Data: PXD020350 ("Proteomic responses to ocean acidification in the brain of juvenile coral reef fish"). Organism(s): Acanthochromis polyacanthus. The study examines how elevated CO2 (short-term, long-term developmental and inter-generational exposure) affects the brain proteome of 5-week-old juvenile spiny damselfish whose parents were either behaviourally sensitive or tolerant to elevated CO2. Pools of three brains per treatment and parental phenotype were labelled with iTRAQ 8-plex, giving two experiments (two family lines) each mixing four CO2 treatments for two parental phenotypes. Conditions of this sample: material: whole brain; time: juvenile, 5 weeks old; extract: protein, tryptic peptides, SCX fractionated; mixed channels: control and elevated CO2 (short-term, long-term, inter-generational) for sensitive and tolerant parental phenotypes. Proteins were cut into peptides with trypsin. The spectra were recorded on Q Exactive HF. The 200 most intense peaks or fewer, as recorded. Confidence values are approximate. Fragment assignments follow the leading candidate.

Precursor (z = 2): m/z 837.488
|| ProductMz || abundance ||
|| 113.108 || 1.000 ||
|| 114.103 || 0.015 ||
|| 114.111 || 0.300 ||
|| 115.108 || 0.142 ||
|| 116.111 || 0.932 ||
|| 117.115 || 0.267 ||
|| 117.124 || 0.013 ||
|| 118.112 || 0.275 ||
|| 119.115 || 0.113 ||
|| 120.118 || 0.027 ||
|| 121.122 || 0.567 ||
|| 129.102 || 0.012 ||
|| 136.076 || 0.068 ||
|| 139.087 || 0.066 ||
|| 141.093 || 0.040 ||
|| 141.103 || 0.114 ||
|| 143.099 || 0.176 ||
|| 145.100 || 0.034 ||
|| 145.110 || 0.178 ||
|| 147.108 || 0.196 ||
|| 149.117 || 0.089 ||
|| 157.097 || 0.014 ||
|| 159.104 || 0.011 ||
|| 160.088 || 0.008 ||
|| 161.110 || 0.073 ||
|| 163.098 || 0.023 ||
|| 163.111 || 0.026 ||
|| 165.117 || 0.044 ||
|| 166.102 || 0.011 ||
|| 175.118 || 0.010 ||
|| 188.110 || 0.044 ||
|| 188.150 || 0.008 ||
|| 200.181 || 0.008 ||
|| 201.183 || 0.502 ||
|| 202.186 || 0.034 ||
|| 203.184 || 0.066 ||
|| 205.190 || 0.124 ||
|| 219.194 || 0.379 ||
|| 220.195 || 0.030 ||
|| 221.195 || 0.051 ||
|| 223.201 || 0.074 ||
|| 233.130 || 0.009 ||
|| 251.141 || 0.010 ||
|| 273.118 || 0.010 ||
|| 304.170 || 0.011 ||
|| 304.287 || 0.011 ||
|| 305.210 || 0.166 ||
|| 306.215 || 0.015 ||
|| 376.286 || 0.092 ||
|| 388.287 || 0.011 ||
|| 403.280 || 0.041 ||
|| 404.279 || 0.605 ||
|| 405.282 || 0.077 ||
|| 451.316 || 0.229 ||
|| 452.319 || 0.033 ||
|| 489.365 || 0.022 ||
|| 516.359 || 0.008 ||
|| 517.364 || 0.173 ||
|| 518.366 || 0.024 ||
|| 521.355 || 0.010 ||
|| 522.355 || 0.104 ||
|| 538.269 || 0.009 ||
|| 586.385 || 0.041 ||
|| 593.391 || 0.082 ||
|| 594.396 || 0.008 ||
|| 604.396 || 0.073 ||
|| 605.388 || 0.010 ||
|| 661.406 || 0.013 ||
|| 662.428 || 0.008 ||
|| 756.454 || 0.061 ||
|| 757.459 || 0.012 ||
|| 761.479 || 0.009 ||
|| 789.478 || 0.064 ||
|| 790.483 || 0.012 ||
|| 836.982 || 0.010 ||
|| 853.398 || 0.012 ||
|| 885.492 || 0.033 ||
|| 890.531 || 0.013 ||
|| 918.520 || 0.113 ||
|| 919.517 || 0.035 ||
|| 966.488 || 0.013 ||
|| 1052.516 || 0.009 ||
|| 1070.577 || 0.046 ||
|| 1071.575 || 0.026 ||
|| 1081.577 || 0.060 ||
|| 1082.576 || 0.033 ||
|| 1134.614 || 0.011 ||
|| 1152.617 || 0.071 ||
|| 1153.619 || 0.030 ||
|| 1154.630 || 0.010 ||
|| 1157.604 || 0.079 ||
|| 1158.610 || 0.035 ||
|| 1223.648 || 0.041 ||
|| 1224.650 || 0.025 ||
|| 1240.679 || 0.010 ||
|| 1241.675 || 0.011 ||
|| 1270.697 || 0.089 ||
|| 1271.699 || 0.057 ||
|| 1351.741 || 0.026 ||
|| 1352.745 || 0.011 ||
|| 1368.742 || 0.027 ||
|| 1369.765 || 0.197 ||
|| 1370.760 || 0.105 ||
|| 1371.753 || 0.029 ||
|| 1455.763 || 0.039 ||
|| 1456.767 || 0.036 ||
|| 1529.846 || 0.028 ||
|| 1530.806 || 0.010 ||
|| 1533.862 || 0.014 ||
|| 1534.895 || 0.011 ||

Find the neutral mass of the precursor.
1672.961 Da, calculated as (m/z − 1.00728) × 2.

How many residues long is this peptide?
Peptide length = 10 residues.

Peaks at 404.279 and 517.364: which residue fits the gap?
Observed difference: 113.085. Matching residue: leucine or isoleucine (L/I). Residue mass: 113.084.

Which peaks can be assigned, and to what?
113.11 = reporter, 114.10 = reporter, 114.11 = reporter, 115.11 = reporter, 116.11 = reporter, 117.12 = reporter, 118.11 = reporter, 119.12 = reporter, 120.12 = reporter, 121.12 = reporter, 136.08 = imm Y, 273.12 = int SGQ, 305.21 = tag ion, 306.22 = tag ion isotope, 376.29 = a1, 404.28 = b1, 405.28 = b1 isotope, 451.32 = y1, 452.32 = y1 isotope, 489.37 = a2, 517.36 = b2, 518.37 = b2 isotope, 522.36 = y2, 586.39 = b3-H2O, 593.39 = y3, 594.40 = y3 isotope, 604.40 = b3, 661.41 = b4, 756.45 = y4, 757.46 = y4 isotope, 761.48 = a5, 789.48 = b5, 790.48 = b5 isotope, 885.49 = y5, 918.52 = b6, 919.52 = b6 isotope, 1070.58 = y7, 1071.58 = y7 isotope, 1081.58 = b7, 1082.58 = b7 isotope, 1134.61 = b8-H2O, 1152.62 = b8, 1153.62 = b8 isotope, 1154.63 = b8 2nd isotope, 1157.60 = y8, 1158.61 = y8 isotope, 1223.65 = b9, 1224.65 = b9 isotope, 1270.70 = y9, 1271.70 = y9 isotope

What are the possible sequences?
1. (itraq8)-VLSGQEYAAK(itraq8)	99%

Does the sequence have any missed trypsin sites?
Zero missed sites.

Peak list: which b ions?
b1, b2, b3, b4, b5, b6, b7, b8 and b9.